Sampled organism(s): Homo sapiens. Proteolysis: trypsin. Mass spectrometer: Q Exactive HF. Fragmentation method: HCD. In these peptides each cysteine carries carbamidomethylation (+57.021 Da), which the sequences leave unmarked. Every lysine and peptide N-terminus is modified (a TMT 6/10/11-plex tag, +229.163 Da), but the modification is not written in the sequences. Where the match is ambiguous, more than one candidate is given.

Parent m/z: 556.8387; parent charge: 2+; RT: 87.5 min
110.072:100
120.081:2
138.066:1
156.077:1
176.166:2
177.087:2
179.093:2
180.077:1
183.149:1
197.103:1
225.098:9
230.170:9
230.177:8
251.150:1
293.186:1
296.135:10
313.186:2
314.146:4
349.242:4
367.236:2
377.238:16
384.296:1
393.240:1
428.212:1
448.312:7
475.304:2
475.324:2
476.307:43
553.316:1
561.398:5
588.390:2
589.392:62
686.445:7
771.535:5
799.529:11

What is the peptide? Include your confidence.
1. FVIPLHSA [0.99]

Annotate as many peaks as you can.
110.072  H immonium
120.081  F immonium
177.087  y2
197.103  internal HS-28
225.098  internal HS
230.170  whole tag
251.150  internal LH
296.135  y3-18
314.146  y3
349.242  a1
377.238  b1
448.312  a2
476.307  b2
561.398  a3
589.392  b3
686.445  b4
771.535  a5
799.529  b5

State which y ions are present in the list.
y2 and y3.

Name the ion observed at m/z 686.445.
m/z 686.445 is labelled b4, which refers to the first 4 residues (FVIP), charge 1+.

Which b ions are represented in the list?
b1, b2, b3, b4 and b5.

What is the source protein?
Enhancer of mRNA-decapping protein 3 (EDC3, Q96F86), residues 501 to 508.